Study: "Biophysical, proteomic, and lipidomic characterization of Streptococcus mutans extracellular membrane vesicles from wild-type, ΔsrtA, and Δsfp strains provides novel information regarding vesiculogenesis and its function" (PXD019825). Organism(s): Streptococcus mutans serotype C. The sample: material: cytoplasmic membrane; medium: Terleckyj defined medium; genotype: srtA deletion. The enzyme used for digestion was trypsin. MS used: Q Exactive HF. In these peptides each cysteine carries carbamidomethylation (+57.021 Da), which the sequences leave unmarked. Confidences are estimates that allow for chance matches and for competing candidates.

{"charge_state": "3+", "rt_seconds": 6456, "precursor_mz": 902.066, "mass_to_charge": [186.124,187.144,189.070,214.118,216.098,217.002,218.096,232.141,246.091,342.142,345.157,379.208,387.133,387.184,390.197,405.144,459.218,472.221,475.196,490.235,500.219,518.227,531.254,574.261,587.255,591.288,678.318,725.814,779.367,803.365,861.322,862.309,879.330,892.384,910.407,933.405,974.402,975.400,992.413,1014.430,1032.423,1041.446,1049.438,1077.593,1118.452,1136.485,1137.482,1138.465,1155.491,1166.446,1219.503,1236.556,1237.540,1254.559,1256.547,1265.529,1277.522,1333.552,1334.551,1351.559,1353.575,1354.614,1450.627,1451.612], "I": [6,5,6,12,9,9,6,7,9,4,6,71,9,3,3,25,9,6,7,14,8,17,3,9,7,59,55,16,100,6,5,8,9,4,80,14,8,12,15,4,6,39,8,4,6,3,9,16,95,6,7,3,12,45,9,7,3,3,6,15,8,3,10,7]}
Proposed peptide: MGTDISCNLGSTNVVNMMTSPDFGR
Certainty: very strong, 99%
Monoisotopic mass: 2703.1761 Da
Precursor neutral mass: 2703.176 Da
Peaks accounted for: 186.12 int. NV-CO, 189.07 b2, 214.12 int. NV, 216.10 int. TN, 218.10 int. NM-CO, 232.14 y2, 246.09 int. NM, 345.16 int. VNM, 379.21 y3, 387.13 b4-H2O, 387.18 int. GTDI, 405.14 b4, 475.20 int. ISCN, 490.24 a5, 500.22 b5-H2O, 518.23 b5, 574.26 y5-NH3, 591.29 y5, 678.32 y6, 779.37 y7, 861.32 b8-H2O, 862.31 b8-NH3, 879.33 b8, 910.41 y8, 974.40 b9-H2O, 992.41 b9, 1041.45 y9, 1049.44 b10, 1118.45 b11-H2O, 1137.48 y10-H2O, 1138.47 y10-NH3, 1155.49 y10, 1219.50 b12-H2O, 1236.56 y11-H2O, 1254.56 y11, 1333.55 b13-H2O, 1351.56 b13, 1450.63 b14